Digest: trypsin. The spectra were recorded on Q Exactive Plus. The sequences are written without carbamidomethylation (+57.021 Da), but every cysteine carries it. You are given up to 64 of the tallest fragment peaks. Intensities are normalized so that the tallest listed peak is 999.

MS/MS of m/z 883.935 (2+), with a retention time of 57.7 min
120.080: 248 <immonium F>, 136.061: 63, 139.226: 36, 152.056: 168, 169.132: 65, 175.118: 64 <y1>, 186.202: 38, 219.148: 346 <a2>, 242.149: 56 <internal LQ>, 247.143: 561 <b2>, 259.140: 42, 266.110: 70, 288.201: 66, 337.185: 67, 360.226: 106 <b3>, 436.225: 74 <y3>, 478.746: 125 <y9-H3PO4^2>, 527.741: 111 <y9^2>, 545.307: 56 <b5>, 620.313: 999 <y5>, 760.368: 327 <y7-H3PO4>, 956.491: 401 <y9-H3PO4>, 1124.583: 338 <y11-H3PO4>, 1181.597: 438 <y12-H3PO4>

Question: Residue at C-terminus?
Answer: R = arginine.

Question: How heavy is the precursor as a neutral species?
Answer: From (m/z − 1.00728) × 2 we get 1765.855 Da.

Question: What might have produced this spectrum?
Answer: VFLQGPAPVGT[Phospho]PSFNR 0.98

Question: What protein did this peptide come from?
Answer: Ankyrin repeat and KH domain-containing protein 1 (ANKHD1, Q8IWZ3), residues 2313 to 2328.